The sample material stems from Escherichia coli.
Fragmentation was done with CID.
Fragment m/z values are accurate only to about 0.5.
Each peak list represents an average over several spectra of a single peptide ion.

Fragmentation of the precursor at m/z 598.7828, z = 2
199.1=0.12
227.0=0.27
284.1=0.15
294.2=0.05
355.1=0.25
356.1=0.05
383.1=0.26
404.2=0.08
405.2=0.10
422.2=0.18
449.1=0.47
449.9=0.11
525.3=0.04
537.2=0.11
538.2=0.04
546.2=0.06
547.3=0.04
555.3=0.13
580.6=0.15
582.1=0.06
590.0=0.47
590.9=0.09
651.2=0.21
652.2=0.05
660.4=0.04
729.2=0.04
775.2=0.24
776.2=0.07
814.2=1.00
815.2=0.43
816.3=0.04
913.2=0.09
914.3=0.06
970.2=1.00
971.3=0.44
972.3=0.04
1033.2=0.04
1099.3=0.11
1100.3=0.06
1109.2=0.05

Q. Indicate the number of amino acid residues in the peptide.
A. The peptide has 10 residues.

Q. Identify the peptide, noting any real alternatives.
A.
- PEGVYNDQFK: almost certain, 99%

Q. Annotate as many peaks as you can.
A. 294.2 (y2); 422.2 (y3); 537.2 (y4); 651.2 (y5); 814.2 (y6); 913.2 (y7); 970.2 (y8); 1099.3 (y9); 227.0 (b2); 284.1 (b3); 383.1 (b4); 546.2 (b5); 660.4 (b6); 775.2 (b7); 404.2 (y3-H2O); 405.2 (y3-NH3); 1033.2 (b9-NH3); 199.1 (a2); 355.1 (a4); 590.0 (precursor-H2O++); 538.2 (y4 13C); 652.2 (y5 13C); 776.2 (b7 13C); 815.2 (y6 13C); 914.3 (y7 13C); 971.3 (y8 13C); 1100.3 (y9 13C)

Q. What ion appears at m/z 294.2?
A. The ion y2 accounts for m/z 294.2: the last 2 residues (FK), charge 1+.

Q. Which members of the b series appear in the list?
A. b2, b3, b4, b5, b6 and b7.

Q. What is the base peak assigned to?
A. m/z 970.2: y8, the last 8 residues (GVYNDQFK), charge 1+.

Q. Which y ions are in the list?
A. y2, y3, y4, y5, y6, y7, y8 and y9.